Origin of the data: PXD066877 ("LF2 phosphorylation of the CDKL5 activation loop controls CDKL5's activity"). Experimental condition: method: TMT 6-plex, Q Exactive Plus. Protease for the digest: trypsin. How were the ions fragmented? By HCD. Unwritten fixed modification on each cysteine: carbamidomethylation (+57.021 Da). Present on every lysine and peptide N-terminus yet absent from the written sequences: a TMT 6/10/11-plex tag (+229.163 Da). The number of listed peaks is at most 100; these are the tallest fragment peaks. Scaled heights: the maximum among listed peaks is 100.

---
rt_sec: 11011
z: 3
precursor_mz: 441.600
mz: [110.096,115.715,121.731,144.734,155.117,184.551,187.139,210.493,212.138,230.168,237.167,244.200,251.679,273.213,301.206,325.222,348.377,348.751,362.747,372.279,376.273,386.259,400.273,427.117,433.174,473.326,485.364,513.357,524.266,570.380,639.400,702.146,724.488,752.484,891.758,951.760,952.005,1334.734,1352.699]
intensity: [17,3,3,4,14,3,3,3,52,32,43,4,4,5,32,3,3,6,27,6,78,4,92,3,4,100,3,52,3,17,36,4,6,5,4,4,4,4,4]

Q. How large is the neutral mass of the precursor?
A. From (m/z − 1.00728) × 3 we get 1321.778 Da.

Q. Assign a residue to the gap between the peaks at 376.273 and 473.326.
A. The gap amounts to 97.053; the matching residue is proline (P) at residue mass 97.053.

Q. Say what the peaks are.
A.
| m/z | ion |
|---|---|
| 376.273 | y1 +K |
| 473.326 | y2 +P |
| 237.167 | y2(2+) |
| 301.206 | b1 +A |
| 400.273 | b2 +V |
| 513.357 | b3 +I |
| 570.380 | b4 +G |
| 639.400 | b5-98 |
| 752.484 | b6-98 |
| 273.213 | a1 |
| 372.279 | a2 |
| 485.364 | a3 |
| 230.168 | intact tag |

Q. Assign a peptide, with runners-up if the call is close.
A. {"AVIGS[+79.9663]LPK": 0.99}

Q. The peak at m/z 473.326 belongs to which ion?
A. The ion y2 gives the peak at m/z 473.326; it corresponds to the last 2 residues (PK), charge 1+.

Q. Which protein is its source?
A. ATP-grasp domain-containing protein (CHLRE_13g582800v5, A0A2K3D0I5), residues 131 to 138.

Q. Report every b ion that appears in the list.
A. b1, b2, b3 and b4.